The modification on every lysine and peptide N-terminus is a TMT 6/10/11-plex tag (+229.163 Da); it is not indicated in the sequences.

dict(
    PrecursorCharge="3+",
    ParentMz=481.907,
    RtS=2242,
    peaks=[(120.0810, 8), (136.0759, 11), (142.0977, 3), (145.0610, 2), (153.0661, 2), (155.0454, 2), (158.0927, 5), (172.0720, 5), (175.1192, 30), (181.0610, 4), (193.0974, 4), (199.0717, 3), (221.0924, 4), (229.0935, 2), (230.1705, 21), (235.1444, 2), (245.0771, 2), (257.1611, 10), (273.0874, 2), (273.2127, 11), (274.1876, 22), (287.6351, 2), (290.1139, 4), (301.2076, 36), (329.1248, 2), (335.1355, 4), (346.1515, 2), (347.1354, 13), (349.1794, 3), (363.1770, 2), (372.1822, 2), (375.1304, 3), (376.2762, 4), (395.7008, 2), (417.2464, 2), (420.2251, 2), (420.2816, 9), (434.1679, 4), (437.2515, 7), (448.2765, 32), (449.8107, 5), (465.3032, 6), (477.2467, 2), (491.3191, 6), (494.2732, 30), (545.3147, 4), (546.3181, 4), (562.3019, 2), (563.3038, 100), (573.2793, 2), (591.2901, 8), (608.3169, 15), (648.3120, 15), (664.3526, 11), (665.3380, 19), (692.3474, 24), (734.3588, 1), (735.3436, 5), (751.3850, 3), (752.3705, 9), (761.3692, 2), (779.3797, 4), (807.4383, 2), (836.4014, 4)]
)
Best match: AFDESGNGYVR 99%
Modified residues: only the fixed ones
Cleavages seen: 10 of 10
Order taken from the database: none
Fragment assignments: imm(F) 120.0810; imm(Y) 136.0759; SG internal 145.0610; y1-NH3 158.0927; GN internal 172.0720; y1 175.1192; GY-CO internal 193.0974; GY internal 221.0924; GNG internal 229.0935; whole tag 230.1705; DE internal 245.0771; y2-NH3 257.1611; a1 273.2127; y2 274.1876; b1 301.2076; NGY internal 335.1355; y3-NH3 420.2251; a2 420.2816; y3 437.2515; b2 448.2765; y4-NH3 477.2467; y4 494.2732; b3 563.3038; y5-NH3 591.2901; y5 608.3169; y6-NH3 648.3120; a4 664.3526; y6 665.3380; b4 692.3474; y7-H2O 734.3588; y7-NH3 735.3436; a5 751.3850; y7 752.3705; b5-H2O 761.3692; b5 779.3797; b6 836.4014

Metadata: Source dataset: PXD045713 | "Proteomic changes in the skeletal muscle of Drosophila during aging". Origin (species): Drosophila melanogaster. Sample details: run type: fraction series; strain: w1118; material: thorax (skeletal muscle), male; mixed conditions: age 1 week and 8 weeks; fraction: 8. Protein cleavage by trypsin. Precursors were fragmented using HCD; instrument: Orbitrap Fusion.